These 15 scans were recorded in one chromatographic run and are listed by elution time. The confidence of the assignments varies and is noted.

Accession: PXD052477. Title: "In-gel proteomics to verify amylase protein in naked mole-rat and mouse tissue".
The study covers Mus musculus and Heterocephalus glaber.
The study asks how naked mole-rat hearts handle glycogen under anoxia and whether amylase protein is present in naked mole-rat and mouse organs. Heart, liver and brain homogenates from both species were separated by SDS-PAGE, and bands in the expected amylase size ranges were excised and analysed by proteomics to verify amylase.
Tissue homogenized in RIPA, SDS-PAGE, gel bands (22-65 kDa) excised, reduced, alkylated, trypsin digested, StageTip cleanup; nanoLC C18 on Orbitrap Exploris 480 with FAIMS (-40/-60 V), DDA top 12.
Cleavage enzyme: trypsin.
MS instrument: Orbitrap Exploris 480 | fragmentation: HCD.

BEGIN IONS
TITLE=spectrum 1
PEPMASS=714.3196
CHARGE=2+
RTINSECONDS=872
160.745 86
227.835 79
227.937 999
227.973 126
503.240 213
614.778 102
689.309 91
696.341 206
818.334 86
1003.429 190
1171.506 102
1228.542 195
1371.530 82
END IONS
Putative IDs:
#1 AQGPAGQEADGPC(cam)R(me) [speculative, 35%]
Annotated peaks: [(503.240, "y4"), (689.309, "y6"), (818.334, "y7"), (1003.429, "y9"), (1171.506, "y11"), (1228.542, "y12"), (614.778, "y12++")]

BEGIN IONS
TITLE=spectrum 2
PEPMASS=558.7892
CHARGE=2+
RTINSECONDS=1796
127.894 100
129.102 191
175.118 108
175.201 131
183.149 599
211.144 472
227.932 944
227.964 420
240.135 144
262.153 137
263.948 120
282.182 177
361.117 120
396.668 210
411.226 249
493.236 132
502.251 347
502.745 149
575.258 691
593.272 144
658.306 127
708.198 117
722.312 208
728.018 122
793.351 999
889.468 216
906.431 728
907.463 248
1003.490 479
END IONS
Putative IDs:
#1 IPLAEW(ox)ESR [fair, 75%]
Annotated peaks: [(175.118, "y1"), (262.153, "y2"), (593.272, "y4"), (722.312, "y5"), (793.351, "y6"), (906.431, "y7"), (1003.490, "y8"), (502.251, "y8++"), (211.144, "b2"), (575.258, "y4-H2O"), (493.236, "y8-H2O++"), (183.149, "a2"), (282.182, "PLA internal"), (411.226, "PLAE internal")]

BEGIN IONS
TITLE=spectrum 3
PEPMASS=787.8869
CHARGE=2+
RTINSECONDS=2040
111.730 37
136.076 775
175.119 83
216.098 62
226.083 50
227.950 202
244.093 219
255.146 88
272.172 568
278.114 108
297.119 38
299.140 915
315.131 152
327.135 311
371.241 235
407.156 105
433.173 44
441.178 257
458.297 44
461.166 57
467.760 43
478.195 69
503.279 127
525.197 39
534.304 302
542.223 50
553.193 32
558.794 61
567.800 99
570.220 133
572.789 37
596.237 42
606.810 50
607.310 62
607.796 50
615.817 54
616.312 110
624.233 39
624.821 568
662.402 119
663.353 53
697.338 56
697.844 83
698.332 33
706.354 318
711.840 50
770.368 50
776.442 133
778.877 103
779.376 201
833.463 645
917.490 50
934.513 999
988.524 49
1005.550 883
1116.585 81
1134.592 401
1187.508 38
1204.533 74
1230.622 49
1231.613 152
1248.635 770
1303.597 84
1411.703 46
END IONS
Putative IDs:
#1 YYNEATGNKYVPR [firm, 99%]
PTMs: none
Elemental formula: C71H103N19O22
Calculated mass: 1573.7525 Da
Mass error: +4.3 ppm
Specificity: one end was not made by the enzyme
Annotated peaks: [(175.119, "y1"), (272.172, "y2"), (371.241, "y3"), (534.304, "y4"), (662.402, "y5"), (776.442, "y6"), (833.463, "y7"), (934.513, "y8"), (467.760, "y8++"), (1005.550, "y9"), (503.279, "y9++"), (1134.592, "y10"), (567.800, "y10++"), (1248.635, "y11"), (624.821, "y11++"), (1411.703, "y12"), (706.354, "y12++"), (327.135, "b2"), (441.178, "b3"), (570.220, "b4"), (1204.533, "b10"), (1303.597, "b11"), (255.146, "y2-NH3"), (917.490, "y8-NH3"), (988.524, "y9-NH3"), (1116.585, "y10-H2O"), (558.794, "y10-H2O++"), (1230.622, "y11-H2O"), (1231.613, "y11-NH3"), (615.817, "y11-H2O++"), (616.312, "y11-NH3++"), (697.844, "y12-NH3++"), (553.193, "b4-NH3"), (624.233, "b5-NH3"), (1187.508, "b10-NH3"), (299.140, "a2"), (542.223, "a4"), (778.877, "precursor-H2O++"), (779.376, "precursor-NH3++"), (216.098, "NE-CO internal"), (226.083, "NE-H2O internal"), (244.093, "NE internal"), (278.114, "YN internal"), (297.119, "NEA-H2O internal"), (315.131, "NEA internal"), (407.156, "YNE internal"), (478.195, "YNEA internal"), (136.076, "immonium Y")]

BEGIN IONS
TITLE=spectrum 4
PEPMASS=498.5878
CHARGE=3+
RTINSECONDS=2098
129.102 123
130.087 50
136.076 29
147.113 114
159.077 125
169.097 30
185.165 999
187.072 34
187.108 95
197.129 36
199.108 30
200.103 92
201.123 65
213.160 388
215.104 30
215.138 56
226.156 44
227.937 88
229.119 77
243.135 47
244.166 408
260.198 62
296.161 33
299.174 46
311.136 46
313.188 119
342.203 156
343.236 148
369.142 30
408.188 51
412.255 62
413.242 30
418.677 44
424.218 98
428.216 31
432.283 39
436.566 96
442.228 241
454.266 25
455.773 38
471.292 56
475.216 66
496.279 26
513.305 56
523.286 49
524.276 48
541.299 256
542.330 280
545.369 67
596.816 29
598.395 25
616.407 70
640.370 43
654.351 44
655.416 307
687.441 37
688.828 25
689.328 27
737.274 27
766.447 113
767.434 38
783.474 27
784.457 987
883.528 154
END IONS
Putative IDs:
#1 DAPEEEDHVLVLK [fair, 70%]
Annotated peaks: [(147.113, "y1"), (260.198, "y2"), (412.255, "y7++"), (541.299, "y9++"), (654.351, "y11++"), (436.566, "y11+++"), (187.072, "b2"), (129.102, "y1-H2O"), (130.087, "y1-NH3"), (596.816, "y10-H2O++"), (159.077, "a2")]

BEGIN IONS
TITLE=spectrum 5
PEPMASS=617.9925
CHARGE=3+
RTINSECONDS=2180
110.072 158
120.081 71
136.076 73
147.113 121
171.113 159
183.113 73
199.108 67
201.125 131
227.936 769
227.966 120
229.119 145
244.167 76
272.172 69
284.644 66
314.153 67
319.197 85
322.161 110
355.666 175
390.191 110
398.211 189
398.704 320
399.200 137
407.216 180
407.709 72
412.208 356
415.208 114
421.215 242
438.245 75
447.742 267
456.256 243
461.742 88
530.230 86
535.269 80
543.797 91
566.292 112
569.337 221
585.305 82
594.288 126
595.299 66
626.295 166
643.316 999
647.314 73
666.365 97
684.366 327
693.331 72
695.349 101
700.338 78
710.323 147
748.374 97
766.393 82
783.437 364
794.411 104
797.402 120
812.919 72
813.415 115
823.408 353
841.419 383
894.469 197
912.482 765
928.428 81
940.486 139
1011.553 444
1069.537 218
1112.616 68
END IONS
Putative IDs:
#1 LDSRGNPTVEVDLHTAK [firm, 99%]
PTMs: none
Elemental formula: C78H130N24O28
Calculated mass: 1850.9486 Da
Mass error: +3.8 ppm
Specificity: one end was not made by the enzyme
Annotated peaks: [(147.113, "y1"), (319.197, "y3"), (456.256, "y4"), (569.337, "y5"), (684.366, "y6"), (783.437, "y7"), (912.482, "y8"), (1011.553, "y9"), (1112.616, "y10"), (229.119, "b2"), (643.316, "b6"), (322.161, "b6++"), (841.419, "b8"), (421.215, "b8++"), (940.486, "b9"), (1069.537, "b10"), (535.269, "b10++"), (438.245, "y4-H2O"), (666.365, "y6-H2O"), (894.469, "y8-H2O"), (447.742, "y8-H2O++"), (626.295, "b6-NH3"), (823.408, "b8-H2O"), (412.208, "b8-H2O++"), (461.742, "b9-H2O++"), (201.125, "a2"), (171.113, "PT-CO internal"), (199.108, "PT internal"), (415.208, "SRGN internal"), (110.072, "immonium H")]

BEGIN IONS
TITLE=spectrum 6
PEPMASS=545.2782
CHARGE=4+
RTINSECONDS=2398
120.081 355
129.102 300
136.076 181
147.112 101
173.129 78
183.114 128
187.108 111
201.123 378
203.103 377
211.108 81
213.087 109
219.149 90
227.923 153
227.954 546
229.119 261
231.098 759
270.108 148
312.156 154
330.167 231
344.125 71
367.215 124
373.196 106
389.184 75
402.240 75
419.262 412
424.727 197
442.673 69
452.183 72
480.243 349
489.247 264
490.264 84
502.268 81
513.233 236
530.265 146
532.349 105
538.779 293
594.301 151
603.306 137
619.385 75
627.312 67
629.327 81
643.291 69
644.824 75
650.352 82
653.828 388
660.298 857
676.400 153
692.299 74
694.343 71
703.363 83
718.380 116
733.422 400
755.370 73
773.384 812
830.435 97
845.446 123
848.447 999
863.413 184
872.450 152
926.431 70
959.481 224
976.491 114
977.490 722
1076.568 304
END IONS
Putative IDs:
#1 DKGPDFLVTEVEN(deam)GGSLGSKK [firm, 99%]
PTMs: deamidation on N13
Elemental formula: C94H152N24O35
Calculated mass: 2177.0852 Da
Mass error: -0.7 ppm
Annotated peaks: [(147.112, "y1"), (419.262, "y4"), (532.349, "y5"), (619.385, "y6"), (676.400, "y7"), (733.422, "y8"), (367.215, "y8++"), (848.447, "y9"), (424.727, "y9++"), (977.490, "y10"), (489.247, "y10++"), (1076.568, "y11"), (538.779, "y11++"), (603.306, "y12++"), (653.828, "y13++"), (703.363, "y14++"), (594.301, "y17+++"), (513.233, "b5"), (660.298, "b6"), (773.384, "b7"), (872.450, "b8"), (129.102, "y1-H2O"), (402.240, "y4-NH3"), (830.435, "y9-H2O"), (959.481, "y10-H2O"), (480.243, "y10-H2O++"), (530.265, "y11-NH3++"), (644.824, "y13-H2O++"), (755.370, "b7-H2O"), (173.129, "VT-CO internal"), (183.114, "VT-H2O internal"), (201.123, "VT internal"), (203.103, "TE-CO internal"), (211.108, "EV-H2O internal"), (213.087, "PD internal"), (229.119, "EV internal"), (231.098, "TE internal"), (270.108, "GPD internal"), (312.156, "VTE-H2O internal"), (330.167, "VTE internal"), (120.081, "immonium F")]

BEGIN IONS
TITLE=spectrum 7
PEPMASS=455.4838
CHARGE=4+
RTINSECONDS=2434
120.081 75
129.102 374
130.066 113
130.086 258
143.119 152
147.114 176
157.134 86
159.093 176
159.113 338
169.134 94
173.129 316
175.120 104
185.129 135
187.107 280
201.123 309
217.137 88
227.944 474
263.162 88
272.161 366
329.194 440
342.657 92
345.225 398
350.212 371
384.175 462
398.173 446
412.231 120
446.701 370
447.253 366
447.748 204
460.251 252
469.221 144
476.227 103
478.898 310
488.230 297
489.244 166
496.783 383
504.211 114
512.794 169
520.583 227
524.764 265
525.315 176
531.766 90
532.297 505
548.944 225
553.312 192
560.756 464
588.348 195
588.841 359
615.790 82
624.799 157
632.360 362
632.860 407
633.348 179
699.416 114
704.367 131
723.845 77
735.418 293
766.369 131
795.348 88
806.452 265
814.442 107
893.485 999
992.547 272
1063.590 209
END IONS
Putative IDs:
#1 IMNVIGEPIDERGPIK plus a calcium ion in place of two protons (+37.947 Da), site not determined [tentative, 40%]
Annotated peaks: [(147.114, "y1"), (699.416, "y6"), (350.212, "y6++"), (814.442, "y7"), (512.794, "y9++"), (624.799, "y11++"), (129.102, "y1-H2O"), (130.086, "y1-NH3"), (615.790, "y11-H2O++"), (217.137, "a2")]

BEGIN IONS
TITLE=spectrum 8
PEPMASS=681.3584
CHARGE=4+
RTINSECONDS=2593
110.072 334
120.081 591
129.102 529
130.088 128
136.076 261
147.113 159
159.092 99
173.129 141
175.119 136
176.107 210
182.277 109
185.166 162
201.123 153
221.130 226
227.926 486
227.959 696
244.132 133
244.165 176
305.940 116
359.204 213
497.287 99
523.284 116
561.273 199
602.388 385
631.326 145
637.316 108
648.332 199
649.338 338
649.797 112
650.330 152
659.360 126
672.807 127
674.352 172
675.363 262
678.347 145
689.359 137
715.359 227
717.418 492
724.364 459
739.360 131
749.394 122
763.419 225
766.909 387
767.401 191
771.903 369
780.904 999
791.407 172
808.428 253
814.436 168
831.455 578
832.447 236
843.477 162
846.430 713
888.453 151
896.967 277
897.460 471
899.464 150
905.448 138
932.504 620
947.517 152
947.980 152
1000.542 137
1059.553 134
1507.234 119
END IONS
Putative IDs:
#1 GM(ox)DKILLSSGRDASLMVTNDGATILK [good, 90%]
PTMs: oxidation on M2
Elemental formula: C114H200N32O40S2
Calculated mass: 2721.4041 Da
Mass error: +0.1 ppm
Annotated peaks: [(147.113, "y1"), (602.388, "y6"), (717.418, "y7"), (359.204, "y7++"), (831.455, "y8"), (932.504, "y9"), (561.273, "b5"), (674.352, "b6"), (724.364, "b14++"), (780.904, "b15++"), (846.430, "b16++"), (631.326, "b18+++"), (129.102, "y1-H2O"), (130.088, "y1-NH3"), (814.436, "y8-NH3"), (715.359, "b14-H2O++"), (771.903, "b15-H2O++")]

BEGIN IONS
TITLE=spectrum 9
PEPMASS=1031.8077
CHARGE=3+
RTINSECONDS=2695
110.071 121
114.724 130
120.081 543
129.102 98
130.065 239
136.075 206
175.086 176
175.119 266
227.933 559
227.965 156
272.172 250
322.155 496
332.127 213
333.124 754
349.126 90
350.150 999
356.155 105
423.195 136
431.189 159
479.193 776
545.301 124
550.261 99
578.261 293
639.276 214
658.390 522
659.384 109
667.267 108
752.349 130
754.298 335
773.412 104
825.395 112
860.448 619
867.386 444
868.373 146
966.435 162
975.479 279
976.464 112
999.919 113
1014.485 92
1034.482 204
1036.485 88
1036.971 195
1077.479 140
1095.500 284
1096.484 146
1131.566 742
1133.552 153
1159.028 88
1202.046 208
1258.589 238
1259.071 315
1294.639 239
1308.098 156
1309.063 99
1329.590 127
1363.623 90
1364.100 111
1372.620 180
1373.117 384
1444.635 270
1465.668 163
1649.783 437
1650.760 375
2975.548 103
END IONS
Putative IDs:
#1 FW(ox)EVISDEHGIDPSGNYVGDSDLQLER [fair, 70%]
Annotated peaks: [(175.119, "y1"), (545.301, "y4"), (658.390, "y5"), (773.412, "y6"), (860.448, "y7"), (975.479, "y8"), (1131.566, "y10"), (1294.639, "y11"), (1465.668, "y13"), (1649.783, "y15"), (825.395, "y15++"), (1036.485, "y19++"), (1202.046, "y22++"), (1258.589, "y23++"), (1308.098, "y24++"), (1372.620, "y25++"), (350.150, "b2"), (479.193, "b3"), (578.261, "b4"), (1329.590, "b11"), (1444.635, "b12"), (1014.485, "y9-H2O"), (1363.623, "y25-H2O++"), (1364.100, "y25-NH3++"), (322.155, "a2"), (332.127, "W(ox)E internal"), (356.155, "PSGN internal"), (110.071, "immonium H"), (120.081, "immonium F"), (136.075, "immonium Y"), (1373.117, "y25++ M+1")]

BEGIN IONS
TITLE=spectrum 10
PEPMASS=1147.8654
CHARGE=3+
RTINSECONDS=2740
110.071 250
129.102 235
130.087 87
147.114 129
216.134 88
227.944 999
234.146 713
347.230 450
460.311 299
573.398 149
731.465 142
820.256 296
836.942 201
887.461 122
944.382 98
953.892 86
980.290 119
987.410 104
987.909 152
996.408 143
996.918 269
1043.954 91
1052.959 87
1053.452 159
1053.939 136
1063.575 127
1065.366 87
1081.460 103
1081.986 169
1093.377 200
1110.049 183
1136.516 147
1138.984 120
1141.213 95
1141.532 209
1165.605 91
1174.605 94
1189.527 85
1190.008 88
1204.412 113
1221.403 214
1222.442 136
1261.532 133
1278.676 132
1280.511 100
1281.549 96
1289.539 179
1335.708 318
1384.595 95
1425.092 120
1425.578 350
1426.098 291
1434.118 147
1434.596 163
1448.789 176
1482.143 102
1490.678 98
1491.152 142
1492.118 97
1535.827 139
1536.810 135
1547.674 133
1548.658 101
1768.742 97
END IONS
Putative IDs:
#1 E(me)C(cam)ENC(cam)DC(cam)LQGFQLTHSLGGGTGSGMGTLLISK [speculative, 15%]
#2 EC(cam)E(me)NC(cam)DC(cam)LQGFQLTHSLGGGTGSGMGTLLISK [speculative, 10%]
#3 EC(cam)ENC(cam)D(me)C(cam)LQGFQLTHSLGGGTGSGMGTLLISK [speculative, 10%]
These differ only in where the modification sits.
Annotated peaks for the leading candidate: [(147.114, "y1"), (234.146, "y2"), (347.230, "y3"), (460.311, "y4"), (573.398, "y5"), (731.465, "y7"), (1063.575, "y11"), (1278.676, "y14"), (1335.708, "y15"), (1448.789, "y16"), (1535.827, "y17"), (836.942, "y18++"), (887.461, "y19++"), (953.892, "b15++"), (1053.939, "b17++"), (1190.008, "b21++"), (129.102, "y1-H2O"), (130.087, "y1-NH3"), (216.134, "y2-H2O"), (1165.605, "y24-NH3++"), (1281.549, "b24-H2O++"), (1426.098, "b27-H2O++"), (110.071, "immonium H")]

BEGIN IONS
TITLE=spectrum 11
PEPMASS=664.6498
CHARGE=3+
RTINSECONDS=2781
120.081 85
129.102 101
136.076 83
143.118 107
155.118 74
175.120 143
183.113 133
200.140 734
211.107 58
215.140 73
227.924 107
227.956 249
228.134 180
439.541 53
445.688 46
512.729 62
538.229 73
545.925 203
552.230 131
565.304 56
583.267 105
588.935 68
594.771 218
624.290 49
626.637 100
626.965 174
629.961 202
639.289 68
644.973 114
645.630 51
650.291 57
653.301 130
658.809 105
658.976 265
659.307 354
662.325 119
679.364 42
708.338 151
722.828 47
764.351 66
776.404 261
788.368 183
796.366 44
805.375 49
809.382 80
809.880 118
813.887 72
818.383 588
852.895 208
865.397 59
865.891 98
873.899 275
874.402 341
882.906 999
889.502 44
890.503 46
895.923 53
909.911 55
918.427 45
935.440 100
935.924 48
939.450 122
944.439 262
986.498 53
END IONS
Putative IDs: none found

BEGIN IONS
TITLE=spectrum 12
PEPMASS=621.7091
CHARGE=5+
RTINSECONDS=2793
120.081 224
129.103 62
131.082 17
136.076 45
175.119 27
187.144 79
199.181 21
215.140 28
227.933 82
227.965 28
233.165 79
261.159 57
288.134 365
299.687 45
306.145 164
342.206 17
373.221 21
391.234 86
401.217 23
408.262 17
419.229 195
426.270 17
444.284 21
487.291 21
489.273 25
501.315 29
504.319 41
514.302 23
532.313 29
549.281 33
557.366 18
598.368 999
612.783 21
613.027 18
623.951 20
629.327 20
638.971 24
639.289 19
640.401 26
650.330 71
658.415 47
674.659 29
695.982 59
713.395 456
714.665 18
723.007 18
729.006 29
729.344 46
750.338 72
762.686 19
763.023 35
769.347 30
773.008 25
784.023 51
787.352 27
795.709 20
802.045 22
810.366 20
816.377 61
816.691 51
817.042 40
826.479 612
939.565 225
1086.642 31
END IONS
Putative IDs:
#1 TLKLTTPTYGDLNHLVSATM(ox)SGVTTC(cam)LR plus a calcium ion in place of two protons (+37.947 Da), site not determined [tentative, 40%]
Annotated peaks: [(175.119, "y1"), (549.281, "y4"), (650.330, "y5"), (695.982, "y19+++"), (750.338, "y20+++"), (784.023, "y21+++"), (816.377, "y22+++"), (215.140, "b2"), (557.366, "b5"), (658.415, "b6"), (640.401, "b6-H2O"), (187.144, "a2"), (136.076, "immonium Y")]

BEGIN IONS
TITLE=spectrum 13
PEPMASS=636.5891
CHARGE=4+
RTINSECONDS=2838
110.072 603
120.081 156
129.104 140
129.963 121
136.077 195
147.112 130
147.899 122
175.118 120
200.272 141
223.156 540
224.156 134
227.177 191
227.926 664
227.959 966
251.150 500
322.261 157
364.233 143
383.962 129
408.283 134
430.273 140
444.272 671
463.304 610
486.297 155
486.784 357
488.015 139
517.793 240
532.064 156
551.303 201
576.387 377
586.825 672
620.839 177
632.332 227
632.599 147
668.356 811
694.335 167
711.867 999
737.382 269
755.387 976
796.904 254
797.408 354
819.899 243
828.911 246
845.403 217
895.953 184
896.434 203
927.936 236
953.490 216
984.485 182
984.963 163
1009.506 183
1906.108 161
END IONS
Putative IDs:
#1 HILVILT(-h2o)DM(ox)SSYAEALREVSAAR [tentative, 60%]
#2 HILVILTD(-h2o)M(ox)SSYAEALREVSAAR [speculative, 30%]
These differ only in where the modification sits.
Annotated peaks for the leading candidate: [(175.118, "y1"), (632.332, "y6"), (486.784, "y9++"), (551.303, "y10++"), (586.825, "y11++"), (668.356, "y12++"), (711.867, "y13++"), (755.387, "y14++"), (828.911, "y15++"), (927.936, "y17++"), (984.485, "y18++"), (251.150, "b2"), (364.233, "b3"), (463.304, "b4"), (576.387, "b5"), (444.272, "b8++"), (517.793, "b9++"), (796.904, "y15-CH4SO++"), (819.899, "y15-H2O++"), (223.156, "a2"), (227.177, "IL internal"), (110.072, "immonium H"), (136.077, "immonium Y"), (797.408, "y15-CH4SO++ M+1")]

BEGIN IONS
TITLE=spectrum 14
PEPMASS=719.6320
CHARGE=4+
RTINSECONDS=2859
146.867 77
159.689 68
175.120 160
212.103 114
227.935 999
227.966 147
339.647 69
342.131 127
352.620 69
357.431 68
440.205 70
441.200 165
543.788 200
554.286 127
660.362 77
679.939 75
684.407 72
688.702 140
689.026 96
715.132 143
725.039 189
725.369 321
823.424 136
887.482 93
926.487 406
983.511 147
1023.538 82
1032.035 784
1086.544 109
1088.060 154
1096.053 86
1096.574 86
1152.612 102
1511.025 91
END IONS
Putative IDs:
#1 QTEVLLQPNPSARVEEFLYEKLDR picked at isotope +1 [good, 90%]
PTMs: none
Elemental formula: C128H204N34O41
Calculated mass: 2873.4923 Da
Annotated peaks: [(175.120, "y1"), (660.362, "y5"), (823.424, "y6"), (926.487, "y15++"), (983.511, "y16++"), (1032.035, "y17++"), (1096.053, "y18++"), (1152.612, "y19++"), (1023.538, "b9"), (212.103, "b2-H2O"), (342.131, "b3-NH3"), (441.200, "b4-NH3"), (554.286, "b5-NH3"), (715.132, "precursor-NH3++++")]

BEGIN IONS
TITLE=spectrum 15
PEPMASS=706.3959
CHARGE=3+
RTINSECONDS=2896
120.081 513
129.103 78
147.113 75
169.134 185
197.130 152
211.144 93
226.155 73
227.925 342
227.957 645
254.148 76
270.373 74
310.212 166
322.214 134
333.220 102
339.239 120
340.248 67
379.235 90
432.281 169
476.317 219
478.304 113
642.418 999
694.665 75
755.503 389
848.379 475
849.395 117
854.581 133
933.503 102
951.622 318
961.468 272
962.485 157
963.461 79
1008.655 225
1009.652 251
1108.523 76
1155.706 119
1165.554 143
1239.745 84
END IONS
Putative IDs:
#1 SKVM(ox)QEEIFGPVLPIVSVK picked at isotope +1 [firm, 99%]
PTMs: oxidation on M4
Elemental formula: C97H162N22O28S
Calculated mass: 2115.1650 Da
Annotated peaks: [(147.113, "y1"), (432.281, "y4"), (642.418, "y6"), (755.503, "y7"), (854.581, "y8"), (951.622, "y9"), (476.317, "y9++"), (1008.655, "y10"), (1155.706, "y11"), (848.379, "b7"), (961.468, "b8"), (1108.523, "b9"), (1165.554, "b10"), (129.103, "y1-H2O"), (169.134, "PV-CO internal"), (197.130, "PV internal"), (211.144, "LP internal"), (254.148, "GPV internal"), (310.212, "PVL internal"), (120.081, "immonium F"), (1009.652, "y10 M+1")]